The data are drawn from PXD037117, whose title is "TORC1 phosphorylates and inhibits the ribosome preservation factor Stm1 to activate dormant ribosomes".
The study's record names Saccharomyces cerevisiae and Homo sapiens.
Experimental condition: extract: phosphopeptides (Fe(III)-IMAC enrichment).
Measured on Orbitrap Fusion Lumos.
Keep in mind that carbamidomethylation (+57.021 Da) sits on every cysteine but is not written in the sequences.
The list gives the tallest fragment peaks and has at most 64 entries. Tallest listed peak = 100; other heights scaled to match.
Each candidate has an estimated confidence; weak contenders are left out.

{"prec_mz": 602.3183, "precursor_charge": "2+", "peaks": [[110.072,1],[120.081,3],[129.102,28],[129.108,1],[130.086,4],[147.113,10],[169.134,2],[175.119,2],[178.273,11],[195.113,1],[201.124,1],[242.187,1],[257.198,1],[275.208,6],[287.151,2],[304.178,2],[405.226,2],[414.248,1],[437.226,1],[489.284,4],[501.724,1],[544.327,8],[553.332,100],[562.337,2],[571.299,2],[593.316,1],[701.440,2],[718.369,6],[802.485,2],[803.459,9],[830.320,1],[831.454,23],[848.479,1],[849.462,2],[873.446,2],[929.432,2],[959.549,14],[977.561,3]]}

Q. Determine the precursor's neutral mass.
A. 1202.622 Da, where the mass equals 2 times (m/z − 1.00728).

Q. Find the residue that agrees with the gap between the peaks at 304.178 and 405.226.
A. Delta = 101.048; match: threonine (T) (residue mass 101.048).

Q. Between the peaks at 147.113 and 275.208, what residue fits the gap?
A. They sit 128.095 apart, and that matches lysine (K) (residue mass 128.095).

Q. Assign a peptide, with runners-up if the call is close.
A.
- FRTPS(ph)FLKK [highly likely]
- FRT(ph)PSFLKK [less likely]

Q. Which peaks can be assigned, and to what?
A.
120.081 immonium F
129.102 y_1-H2O
130.086 y_1-NH3
147.113 y_1
242.187 internal LK
257.198 y_2-H2O
275.208 y_2
287.151 b_2-NH3
304.178 b_2
405.226 b_3
553.332 p-H3PO4++
571.299 b_5-H3PO4
593.316 p-H2O++
701.440 y_6-H3PO4
718.369 b_6-H3PO4
802.485 y_7-H3PO4
831.454 b_7-H3PO4
929.432 b_7
959.549 b_8-H3PO4

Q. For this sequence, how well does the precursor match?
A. Referenced to the computed m/z of 602.3179, the error is +0.6 ppm.

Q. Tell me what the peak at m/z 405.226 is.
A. What appears at m/z 405.226 is b_3, namely the first 3 residues (FRT), charge 1+.

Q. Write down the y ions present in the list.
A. y1 and y2.